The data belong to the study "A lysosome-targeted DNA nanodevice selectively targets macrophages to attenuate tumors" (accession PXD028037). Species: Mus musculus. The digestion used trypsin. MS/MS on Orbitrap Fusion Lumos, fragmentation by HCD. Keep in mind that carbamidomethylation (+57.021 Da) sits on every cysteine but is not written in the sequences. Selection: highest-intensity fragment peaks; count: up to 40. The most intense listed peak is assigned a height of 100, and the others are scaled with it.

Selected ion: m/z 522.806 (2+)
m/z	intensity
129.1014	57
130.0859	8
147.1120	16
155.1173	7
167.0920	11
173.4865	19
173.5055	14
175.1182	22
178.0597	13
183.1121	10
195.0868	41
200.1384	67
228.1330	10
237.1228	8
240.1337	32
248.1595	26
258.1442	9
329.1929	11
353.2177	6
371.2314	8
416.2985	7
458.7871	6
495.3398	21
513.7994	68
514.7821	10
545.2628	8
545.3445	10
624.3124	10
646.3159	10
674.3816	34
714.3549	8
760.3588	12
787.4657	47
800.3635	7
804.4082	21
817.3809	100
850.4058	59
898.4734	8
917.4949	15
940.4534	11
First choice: EKLEELKR
Confidence: fair
Could also be: KELEEKIR (speculative)
The fragments do not clearly separate these candidates.
Assigned peaks for the leading candidate: {"y1": 175.1182, "y3": 416.2985, "y4": 545.3445, "y5": 674.3816, "y6": 787.4657, "b2": 258.1442, "b3": 371.2314, "b2-18": 240.1337, "b3-18": 353.2177, "prec-18(2+)": 513.7994}